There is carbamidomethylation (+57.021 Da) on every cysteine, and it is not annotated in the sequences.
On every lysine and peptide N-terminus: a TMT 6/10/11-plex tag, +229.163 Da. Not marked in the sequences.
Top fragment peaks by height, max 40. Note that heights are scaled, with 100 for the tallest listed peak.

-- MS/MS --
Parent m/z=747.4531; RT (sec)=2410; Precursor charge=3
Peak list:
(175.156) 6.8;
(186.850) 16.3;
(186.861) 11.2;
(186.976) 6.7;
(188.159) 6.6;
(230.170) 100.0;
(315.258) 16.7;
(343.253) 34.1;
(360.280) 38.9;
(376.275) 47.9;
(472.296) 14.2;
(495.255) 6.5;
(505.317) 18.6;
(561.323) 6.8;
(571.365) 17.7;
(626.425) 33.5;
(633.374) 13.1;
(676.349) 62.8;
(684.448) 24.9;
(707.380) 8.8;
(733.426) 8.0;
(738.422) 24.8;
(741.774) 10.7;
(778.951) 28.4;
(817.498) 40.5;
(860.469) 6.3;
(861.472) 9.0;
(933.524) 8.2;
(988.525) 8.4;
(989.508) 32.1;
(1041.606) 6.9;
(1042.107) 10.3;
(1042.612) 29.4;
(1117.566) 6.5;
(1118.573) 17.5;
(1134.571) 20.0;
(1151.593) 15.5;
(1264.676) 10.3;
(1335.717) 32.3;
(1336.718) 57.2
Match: LEVIPIKPCNNQK
Confidence: secure
Molecular formula: C92[13C]12H177N22[15N]3O26S
Theoretical neutral mass: 2239.3331 Da
Precursor mass error: +2.0 ppm
Explained intensity: 42%
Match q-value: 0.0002
Neutral mass: 2239.337 Da
Order not shown by the fragments: P5-K7, P8-Q12
Assigned peaks:
230.170 whole tag
315.258 a1
343.253 b1
376.275 y1
472.296 b2
495.255 y6²⁺
571.365 b3
626.425 b7²⁺
684.448 b4
741.774 precursor-NH3³⁺
778.951 y9²⁺
989.508 y6

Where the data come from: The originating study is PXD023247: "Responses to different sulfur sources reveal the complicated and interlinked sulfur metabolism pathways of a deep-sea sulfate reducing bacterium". In terms of species, the sample is from Oceanidesulfovibrio marinus. Sample conditions: run type: fraction series; strain: CS1; material: cells. Digestion enzyme: trypsin. Instrument used: Q Exactive Plus. Fragmentation used: HCD.